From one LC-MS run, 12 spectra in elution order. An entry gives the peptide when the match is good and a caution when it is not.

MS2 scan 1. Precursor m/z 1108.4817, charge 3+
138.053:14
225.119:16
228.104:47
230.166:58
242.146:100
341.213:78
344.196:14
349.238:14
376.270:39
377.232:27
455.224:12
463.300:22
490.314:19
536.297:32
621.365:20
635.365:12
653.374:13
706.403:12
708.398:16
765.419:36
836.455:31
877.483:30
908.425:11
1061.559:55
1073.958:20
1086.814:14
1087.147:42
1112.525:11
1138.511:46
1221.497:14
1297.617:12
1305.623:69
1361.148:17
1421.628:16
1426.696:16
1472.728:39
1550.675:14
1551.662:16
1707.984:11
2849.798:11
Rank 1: [+229.1629]-FIYGGC[+57.0215]GGNRNNFESEDYC[+57.0215]M[+15.9949]AVC[+57.0215]K[+229.1629] isolated at M+1 - 0.90
Molecular formula: C135[13C]8H214N36[15N]2O45S4
Monoisotopic mass: 3321.4717 Da
Backbone bonds with an ion: 8 of 23
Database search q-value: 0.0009
Peaks accounted for: 230.166 (tag ion); 349.238 (a1); 376.270 (y1); 377.232 (b1); 490.314 (b2); 536.297 (y2); 635.365 (y3); 653.374 (b3); 706.403 (y4); 1073.958 (b17²⁺); 1086.814 (prec-CH4SO³⁺); 1087.147 (prec-CH4SO³⁺ 13C); 1112.525 (y7-CH4SO)

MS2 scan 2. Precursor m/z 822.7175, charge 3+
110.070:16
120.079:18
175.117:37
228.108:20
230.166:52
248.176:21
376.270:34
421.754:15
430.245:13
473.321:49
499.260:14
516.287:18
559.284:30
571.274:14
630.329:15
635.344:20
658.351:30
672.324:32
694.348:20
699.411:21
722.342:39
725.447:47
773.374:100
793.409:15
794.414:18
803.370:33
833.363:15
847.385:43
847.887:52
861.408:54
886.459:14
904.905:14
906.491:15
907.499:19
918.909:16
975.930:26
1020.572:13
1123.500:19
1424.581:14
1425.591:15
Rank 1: [+229.1629]-AELDDLRGEDFN[+0.9840]GSSNPLMR - 0.90
Molecular formula: C100[13C]4H165N28[15N]O38S
Monoisotopic mass: 2465.1696 Da
Backbone bonds with an ion: 10 of 19
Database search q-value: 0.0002
Protein's organism: Mus musculus
Peaks accounted for: 120.079 (imm(F)); 175.117 (y1); 230.166 (tag ion); 430.245 (b2); 499.260 (y4-NH3); 516.287 (y4); 630.329 (y5); 658.351 (b4); 672.324 (b10²⁺); 773.374 (b5); 803.370 (b12²⁺); 847.385 (y15²⁺); 847.887 (y15²⁺ 13C); 861.408 (y8); 886.459 (b6); 904.905 (y16²⁺); 918.909 (b15²⁺); 975.930 (b16²⁺); 1123.500 (y10); 1424.581 (y13); 1425.591 (y13 13C)

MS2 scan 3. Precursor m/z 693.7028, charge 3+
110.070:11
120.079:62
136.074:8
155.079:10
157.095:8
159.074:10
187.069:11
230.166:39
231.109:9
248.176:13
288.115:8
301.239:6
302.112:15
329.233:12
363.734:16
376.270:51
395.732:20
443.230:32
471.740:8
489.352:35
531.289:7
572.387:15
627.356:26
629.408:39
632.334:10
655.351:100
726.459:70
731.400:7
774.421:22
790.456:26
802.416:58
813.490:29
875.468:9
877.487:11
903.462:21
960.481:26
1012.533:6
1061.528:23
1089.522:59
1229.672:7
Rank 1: [+229.1629]-VTN[-17.0265]GAFTGEISPGM[+15.9949]IK[+229.1629] - 0.55; [+229.1629]-VTN[-17.0265]GAFTGEISP[+15.9949]GMIK[+229.1629] - 0.15; something unlisted - 0.30
Peaks accounted for (top candidate): 120.079 (imm(F)); 155.079 (internal PG); 159.074 (internal TG); 187.069 (internal GE); 230.166 (tag ion); 288.115 (internal TGE); 301.239 (a1); 302.112 (internal PGM[+15.9949]); 329.233 (b1); 363.734 (y5-CH4SO²⁺); 376.270 (y1); 395.732 (y5²⁺); 489.352 (y2); 572.387 (y3-CH4SO); 627.356 (a5); 629.408 (y4-CH4SO); 655.351 (b5); 726.459 (y5-CH4SO); 774.421 (a6); 790.456 (y5); 802.416 (b6); 813.490 (y6-CH4SO); 875.468 (a7); 877.487 (y6); 903.462 (b7); 960.481 (b8); 1061.528 (a9); 1089.522 (b9)

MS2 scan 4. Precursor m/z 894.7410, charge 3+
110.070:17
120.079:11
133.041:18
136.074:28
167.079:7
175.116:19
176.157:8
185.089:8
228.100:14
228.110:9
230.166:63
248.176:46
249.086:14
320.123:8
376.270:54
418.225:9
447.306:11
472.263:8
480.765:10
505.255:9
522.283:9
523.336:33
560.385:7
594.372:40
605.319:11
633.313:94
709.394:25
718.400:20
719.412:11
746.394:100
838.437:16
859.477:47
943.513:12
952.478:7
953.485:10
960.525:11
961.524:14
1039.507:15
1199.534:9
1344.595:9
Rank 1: [+229.1629]-GMSQLITM[+15.9949]AC[+57.0215]GSC[+57.0215]SNEN[+0.9840]AFK[+229.1629] isolated at M+1 - 0.90
Molecular formula: C104[13C]8H183N27[15N]2O38S4
Monoisotopic mass: 2680.2371 Da
Backbone bonds with an ion: 14 of 19
Protein's organism: Mus musculus
Peaks accounted for: 120.079 (imm(F)); 133.041 (imm(C(cam))); 230.166 (tag ion); 249.086 (internal TM[+15.9949]); 320.123 (internal TM[+15.9949]A); 376.270 (y1); 418.225 (b2); 505.255 (b3); 523.336 (y2); 594.372 (y3); 605.319 (a4); 633.313 (b4); 709.394 (y4); 718.400 (a5); 746.394 (b5); 838.437 (y5); 859.477 (b6); 952.478 (y6); 953.485 (y6 13C); 960.525 (b7); 961.524 (b7 13C); 1039.507 (y7); 1199.534 (y8)

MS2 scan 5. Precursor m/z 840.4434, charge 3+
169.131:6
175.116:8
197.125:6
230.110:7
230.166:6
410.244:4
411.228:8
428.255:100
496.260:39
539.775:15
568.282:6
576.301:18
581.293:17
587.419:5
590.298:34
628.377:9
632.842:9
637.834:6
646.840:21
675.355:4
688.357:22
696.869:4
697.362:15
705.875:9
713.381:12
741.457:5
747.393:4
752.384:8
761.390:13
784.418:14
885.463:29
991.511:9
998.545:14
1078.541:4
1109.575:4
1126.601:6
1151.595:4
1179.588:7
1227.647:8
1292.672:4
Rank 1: no reliable match

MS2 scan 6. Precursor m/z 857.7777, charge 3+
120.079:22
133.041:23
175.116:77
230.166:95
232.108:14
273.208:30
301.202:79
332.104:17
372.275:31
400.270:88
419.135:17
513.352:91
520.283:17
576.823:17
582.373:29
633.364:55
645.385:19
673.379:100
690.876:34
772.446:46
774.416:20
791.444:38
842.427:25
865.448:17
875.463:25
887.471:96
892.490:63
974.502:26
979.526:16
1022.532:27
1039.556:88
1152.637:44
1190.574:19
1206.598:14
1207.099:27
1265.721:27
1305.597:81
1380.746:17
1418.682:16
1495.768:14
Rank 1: [+229.1629]-AVLC[+57.0215]VDSTDDLLFTGSK[+229.1629]DR isolated at M+1 - 0.99
Molecular formula: C105[13C]8H186N26[15N]2O37S
Monoisotopic mass: 2569.3463 Da
Backbone bonds with an ion: 15 of 18
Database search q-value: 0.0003
Protein's organism: Mus musculus
Peaks accounted for: 120.079 (imm(F)); 133.041 (imm(C(cam))); 175.116 (y1); 230.166 (tag ion); 273.208 (a1); 301.202 (b1); 332.104 (internal TDD); 372.275 (a2); 400.270 (b2); 419.135 (internal DSTD); 513.352 (b3); 520.283 (y7²⁺); 576.823 (y8²⁺); 633.364 (y9²⁺); 645.385 (a4); 673.379 (b4); 690.876 (y10²⁺); 772.446 (b5); 774.416 (y5-NH3); 791.444 (y5); 842.427 (y13²⁺); 875.463 (y6-NH3); 887.471 (b6); 892.490 (y6); 974.502 (b7); 1022.532 (y7-NH3); 1039.556 (y7); 1152.637 (y8); 1190.574 (b9); 1265.721 (y9); 1305.597 (b10); 1380.746 (y10); 1418.682 (b11); 1495.768 (y11)

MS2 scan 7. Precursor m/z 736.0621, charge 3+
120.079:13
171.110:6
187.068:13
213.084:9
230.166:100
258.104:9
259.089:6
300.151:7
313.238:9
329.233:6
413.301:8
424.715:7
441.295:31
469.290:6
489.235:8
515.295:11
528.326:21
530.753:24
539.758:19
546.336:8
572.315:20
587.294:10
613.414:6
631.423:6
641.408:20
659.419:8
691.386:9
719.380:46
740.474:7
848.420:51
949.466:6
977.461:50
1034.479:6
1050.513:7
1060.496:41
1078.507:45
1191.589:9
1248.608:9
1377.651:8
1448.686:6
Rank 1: [+229.1629]-VGEGFEETLGEAVIST[-18.0106]K[+229.1629] - 0.35; [+229.1629]-VGEGFEETLGEAVLST[-18.0106]K[+229.1629] - 0.35; [+229.1629]-VGEGFEETLGEAVIS[-18.0106]TK[+229.1629] - 0.15
Peaks accounted for (top candidate): 120.079 (imm(F)); 171.110 (internal LG); 187.068 (internal GE); 230.166 (tag ion); 258.104 (internal GEA); 259.089 (internal EE); 300.151 (internal LGE); 329.233 (b1); 441.295 (y2-H2O); 515.295 (b3); 528.326 (y3-H2O); 546.336 (y3); 572.315 (b4); 641.408 (y4-H2O); 659.419 (y4); 691.386 (a5); 719.380 (b5); 740.474 (y5-H2O); 848.420 (b6); 949.466 (a7); 977.461 (b7); 1050.513 (a8); 1060.496 (b8-H2O); 1078.507 (b8); 1191.589 (b9); 1248.608 (b10); 1377.651 (b11); 1448.686 (b12)

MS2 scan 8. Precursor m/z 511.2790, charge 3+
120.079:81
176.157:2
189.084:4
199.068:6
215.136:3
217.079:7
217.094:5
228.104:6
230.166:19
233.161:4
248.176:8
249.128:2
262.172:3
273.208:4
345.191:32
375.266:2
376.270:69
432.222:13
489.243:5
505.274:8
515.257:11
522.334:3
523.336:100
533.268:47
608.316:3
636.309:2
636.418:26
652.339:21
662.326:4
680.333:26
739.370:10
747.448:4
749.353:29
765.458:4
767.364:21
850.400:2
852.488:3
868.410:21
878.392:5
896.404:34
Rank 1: [+229.1629]-N[+0.9840]STFSELFK[+229.1629] - 0.99
Molecular formula: C65[13C]8H112N12[15N]2O21
Monoisotopic mass: 1530.8336 Da
Backbone bonds with an ion: 8 of 8
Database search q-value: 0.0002
Peaks accounted for: 120.079 (imm(F)); 189.084 (internal ST); 199.068 (internal SE-H2O); 217.079 (internal SE); 230.166 (tag ion); 262.172 (y2²⁺); 345.191 (b1); 376.270 (y1); 432.222 (b2); 505.274 (prec-H2O³⁺); 515.257 (b3-H2O); 523.336 (y2); 533.268 (b3); 636.418 (y3); 652.339 (a4); 662.326 (b4-H2O); 680.333 (b4); 739.370 (a5); 747.448 (y4-H2O); 749.353 (b5-H2O); 765.458 (y4); 767.364 (b5); 852.488 (y5); 868.410 (a6); 878.392 (b6-H2O); 896.404 (b6)

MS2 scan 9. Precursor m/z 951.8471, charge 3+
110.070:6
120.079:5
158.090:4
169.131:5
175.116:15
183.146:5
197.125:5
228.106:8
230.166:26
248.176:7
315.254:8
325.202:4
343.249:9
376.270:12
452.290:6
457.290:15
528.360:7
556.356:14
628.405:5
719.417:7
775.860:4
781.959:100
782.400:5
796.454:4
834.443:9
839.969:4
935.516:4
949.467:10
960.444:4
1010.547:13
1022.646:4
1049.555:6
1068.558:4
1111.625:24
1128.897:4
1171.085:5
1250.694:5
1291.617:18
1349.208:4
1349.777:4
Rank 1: [+229.1629]-INVYN[+0.9840]DLNDPVVRPLGSENLLLR - 0.90
Molecular formula: C124[13C]4H210N33[15N]O39
Monoisotopic mass: 2852.5599 Da
Backbone bonds with an ion: 10 of 22
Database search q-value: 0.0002
Peaks accounted for: 158.090 (y1-NH3); 169.131 (internal PV-CO); 175.116 (y1); 197.125 (internal PV); 230.166 (tag ion); 315.254 (a1); 343.249 (b1); 452.290 (internal PVVR); 457.290 (b2); 528.360 (a3); 556.356 (b3); 628.405 (y5); 719.417 (b4); 781.959 (y14²⁺); 834.443 (b5); 949.467 (b6); 1010.547 (y18²⁺); 1111.625 (y10); 1250.694 (y11-NH3); 1291.617 (b9); 1349.777 (y12-NH3)

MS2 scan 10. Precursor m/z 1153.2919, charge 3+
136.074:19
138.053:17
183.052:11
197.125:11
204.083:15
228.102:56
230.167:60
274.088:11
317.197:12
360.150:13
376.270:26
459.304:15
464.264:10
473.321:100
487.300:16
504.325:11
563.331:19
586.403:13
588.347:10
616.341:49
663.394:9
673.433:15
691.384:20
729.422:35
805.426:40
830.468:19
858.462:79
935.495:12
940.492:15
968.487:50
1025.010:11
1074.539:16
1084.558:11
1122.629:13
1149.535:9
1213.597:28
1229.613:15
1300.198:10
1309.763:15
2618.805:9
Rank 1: [+229.1629]-SGLELEPEEPPGWRELVPPDTLLSLPK[+229.1629] isolated at M+1 - 0.99
Molecular formula: C153[13C]8H256N34[15N]2O47
Monoisotopic mass: 3455.8958 Da
Backbone bonds with an ion: 13 of 26
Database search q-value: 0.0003
Protein's organism: Mus musculus
Peaks accounted for: 197.125 (internal VP); 230.167 (tag ion); 317.197 (b1); 376.270 (y1); 459.304 (a3); 473.321 (y2); 487.300 (b3); 586.403 (y3); 588.347 (a4); 616.341 (b4); 673.433 (y4); 729.422 (b5); 830.468 (a6); 858.462 (b6); 1025.010 (b16²⁺); 1074.539 (b17²⁺); 1084.558 (b8); 1122.629 (y18²⁺); 1213.597 (b9); 1300.198 (y21²⁺); 1309.763 (y10)

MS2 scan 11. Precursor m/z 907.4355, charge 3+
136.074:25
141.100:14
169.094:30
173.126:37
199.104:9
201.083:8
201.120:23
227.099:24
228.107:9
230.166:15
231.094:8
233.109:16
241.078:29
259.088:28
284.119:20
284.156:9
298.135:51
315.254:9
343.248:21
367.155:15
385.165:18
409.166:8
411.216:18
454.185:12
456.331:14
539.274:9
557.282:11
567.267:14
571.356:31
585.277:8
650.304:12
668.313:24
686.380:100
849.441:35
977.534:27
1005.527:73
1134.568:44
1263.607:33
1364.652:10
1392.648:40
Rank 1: [+229.1629]-LIDDYGVEEEPAELPEGTSLTVD - 0.90
Molecular formula: C116[13C]4H187N24[15N]O46
Monoisotopic mass: 2719.3167 Da
Backbone bonds with an ion: 10 of 22
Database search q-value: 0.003
Protein's organism: Mus musculus
Peaks accounted for: 136.074 (imm(Y)); 141.100 (internal PA-CO); 169.094 (internal PA); 173.126 (internal SL-CO); 199.104 (internal EP-CO); 201.083 (internal AE); 201.120 (internal SL); 227.099 (internal EP); 230.166 (tag ion); 231.094 (internal EE-CO); 233.109 (y2); 241.078 (internal EE-H2O); 259.088 (internal EE); 284.119 (internal PEG); 298.135 (internal EPA); 315.254 (a1); 343.248 (b1); 385.165 (internal PEGT); 411.216 (internal PAEL); 456.331 (b2); 571.356 (b3); 585.277 (internal PEGTSL); 686.380 (b4); 849.441 (b5); 977.534 (a7); 1005.527 (b7); 1134.568 (b8); 1263.607 (b9); 1364.652 (a10); 1392.648 (b10)

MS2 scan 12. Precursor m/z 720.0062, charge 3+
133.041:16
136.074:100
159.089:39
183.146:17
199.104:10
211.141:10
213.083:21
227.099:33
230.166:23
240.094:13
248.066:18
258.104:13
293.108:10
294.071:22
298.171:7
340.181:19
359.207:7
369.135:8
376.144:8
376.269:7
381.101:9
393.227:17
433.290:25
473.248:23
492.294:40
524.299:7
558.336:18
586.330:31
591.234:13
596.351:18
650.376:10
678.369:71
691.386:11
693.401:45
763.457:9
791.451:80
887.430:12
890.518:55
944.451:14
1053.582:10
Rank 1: [+229.1629]-YVWLVYEQEQPLSC[+57.0215]D - 0.99
Molecular formula: C96[13C]4H145N20[15N]O30S
Monoisotopic mass: 2157.0291 Da
Backbone bonds with an ion: 9 of 14
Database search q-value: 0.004
Protein's organism: Mus musculus
Peaks accounted for: 133.041 (imm(C(cam))); 136.074 (imm(Y)); 159.089 (imm(W)); 183.146 (internal PL-CO); 211.141 (internal PL); 230.166 (tag ion); 240.094 (internal EQ-H2O); 248.066 (internal SC[+57.0215]); 258.104 (internal EQ); 293.108 (internal YE); 294.071 (y2); 298.171 (internal PLS); 381.101 (y3); 393.227 (b1); 492.294 (b2); 591.234 (y5); 650.376 (a3); 678.369 (b3); 763.457 (a4); 791.451 (b4); 890.518 (b5); 1053.582 (b6)

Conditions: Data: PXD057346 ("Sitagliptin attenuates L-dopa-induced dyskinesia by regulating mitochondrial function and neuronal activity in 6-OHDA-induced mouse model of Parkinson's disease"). Species sampled: Mus musculus. Recorded for this sample: run type: fraction series; material: striatum; mixed conditions: vehicle + L-dopa and sitagliptin + L-dopa; fraction: fraction 03. The digest was prepared with trypsin. Tandem mass spectra were obtained on Orbitrap Exploris 240 by means of HCD fragmentation.